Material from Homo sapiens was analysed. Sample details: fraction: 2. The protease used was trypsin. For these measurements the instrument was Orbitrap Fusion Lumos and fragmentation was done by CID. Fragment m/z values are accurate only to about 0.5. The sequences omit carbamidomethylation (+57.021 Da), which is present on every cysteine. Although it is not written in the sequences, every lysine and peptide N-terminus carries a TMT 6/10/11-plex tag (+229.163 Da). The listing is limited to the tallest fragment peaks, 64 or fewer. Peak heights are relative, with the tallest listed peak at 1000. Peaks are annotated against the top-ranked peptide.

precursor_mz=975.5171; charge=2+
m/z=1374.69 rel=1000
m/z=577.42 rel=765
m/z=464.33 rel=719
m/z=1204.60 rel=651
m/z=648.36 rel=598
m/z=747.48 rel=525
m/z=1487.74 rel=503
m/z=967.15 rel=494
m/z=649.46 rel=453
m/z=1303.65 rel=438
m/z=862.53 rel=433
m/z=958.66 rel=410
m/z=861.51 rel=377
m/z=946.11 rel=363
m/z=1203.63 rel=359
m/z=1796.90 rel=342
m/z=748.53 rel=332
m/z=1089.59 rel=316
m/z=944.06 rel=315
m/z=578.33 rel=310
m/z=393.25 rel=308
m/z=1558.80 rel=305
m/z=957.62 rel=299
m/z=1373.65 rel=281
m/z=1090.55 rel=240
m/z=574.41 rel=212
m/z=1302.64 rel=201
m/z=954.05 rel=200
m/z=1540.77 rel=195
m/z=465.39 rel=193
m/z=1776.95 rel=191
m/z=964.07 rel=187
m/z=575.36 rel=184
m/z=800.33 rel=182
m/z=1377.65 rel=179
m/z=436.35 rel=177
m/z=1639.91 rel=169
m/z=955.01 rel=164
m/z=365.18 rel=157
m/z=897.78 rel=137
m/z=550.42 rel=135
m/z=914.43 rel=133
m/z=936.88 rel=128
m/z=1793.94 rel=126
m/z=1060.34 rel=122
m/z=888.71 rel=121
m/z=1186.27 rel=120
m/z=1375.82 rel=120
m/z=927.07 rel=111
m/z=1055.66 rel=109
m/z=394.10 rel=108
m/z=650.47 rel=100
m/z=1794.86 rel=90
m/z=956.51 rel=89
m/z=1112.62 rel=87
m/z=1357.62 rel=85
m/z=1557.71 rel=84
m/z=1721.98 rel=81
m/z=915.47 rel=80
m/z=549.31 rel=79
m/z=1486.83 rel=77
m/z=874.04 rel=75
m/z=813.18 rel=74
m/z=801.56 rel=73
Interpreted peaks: 365.18 -> a1, 393.25 -> b1, 394.10 -> b1 M+1, 436.35 -> a2, 464.33 -> b2, 465.39 -> b2 M+1, 549.31 -> a3, 574.41 -> y4, 577.42 -> b3, 578.33 -> b3 M+1, 648.36 -> b4, 747.48 -> b5, 748.53 -> b5 M+1, 861.51 -> b6 or y7, 888.71 -> b14++, 956.51 -> y8-H2O, 1089.59 -> y9, 1090.55 -> y9 M+1, 1203.63 -> y10, 1302.64 -> y11, 1373.65 -> y12, 1486.83 -> y13, 1540.77 -> y14-NH3, 1557.71 -> y14
Assignment: YAIAVNDLGTEYVHR
Confidence: very high, 99%
Monoisotopic mass: 1949.0210 Da | Matched intensity: 42% | Bonds covered: 8 of 14 | Measured neutral mass: 1949.020 Da | Residues whose order the peaks leave open: D7-E11, Y12-H14